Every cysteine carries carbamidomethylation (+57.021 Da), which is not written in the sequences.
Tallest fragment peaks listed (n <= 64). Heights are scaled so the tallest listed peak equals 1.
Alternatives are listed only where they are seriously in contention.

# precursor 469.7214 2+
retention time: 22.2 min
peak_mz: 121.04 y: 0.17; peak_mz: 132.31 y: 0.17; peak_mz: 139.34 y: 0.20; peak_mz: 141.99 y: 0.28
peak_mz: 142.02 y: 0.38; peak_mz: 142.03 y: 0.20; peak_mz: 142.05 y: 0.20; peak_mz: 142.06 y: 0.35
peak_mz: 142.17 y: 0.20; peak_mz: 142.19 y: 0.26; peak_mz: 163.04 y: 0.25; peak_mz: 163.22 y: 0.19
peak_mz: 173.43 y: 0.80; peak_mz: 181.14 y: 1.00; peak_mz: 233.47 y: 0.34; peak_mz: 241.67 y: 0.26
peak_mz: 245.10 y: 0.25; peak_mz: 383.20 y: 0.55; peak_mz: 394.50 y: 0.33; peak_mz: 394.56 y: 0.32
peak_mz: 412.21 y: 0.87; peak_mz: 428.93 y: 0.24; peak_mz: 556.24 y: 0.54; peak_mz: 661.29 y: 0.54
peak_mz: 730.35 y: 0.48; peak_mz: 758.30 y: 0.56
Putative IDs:
- DR[Label:13C(6)]YDSDR[Label:13C(6)] | firm
Modified residues: a heavy SILAC label on R2 and a heavy SILAC label on R7; Formula: C24[13C]12H55N13O16; Mass error: -1.0 ppm; Intensity explained: 41%; Backbone bonds with an ion: 4 of 6; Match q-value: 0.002; Protein's organism: Homo sapiens; Stretches of unproven order: Y3-D4, S5-D6
Fragment ions:
- 181.14: y1
- 383.20: y3
- 412.21: y6²⁺
- 556.24: b4
- 661.29: y5
- 758.30: b6

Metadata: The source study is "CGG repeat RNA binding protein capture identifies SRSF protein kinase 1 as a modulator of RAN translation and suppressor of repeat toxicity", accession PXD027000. Sample organism: Homo sapiens. Sample conditions: strain: HEK293T; material: cells; extract: FLAG pull-down of PP7-tagged RNA. Peptides were generated by digestion with trypsin. Instrument: Orbitrap Fusion, HCD.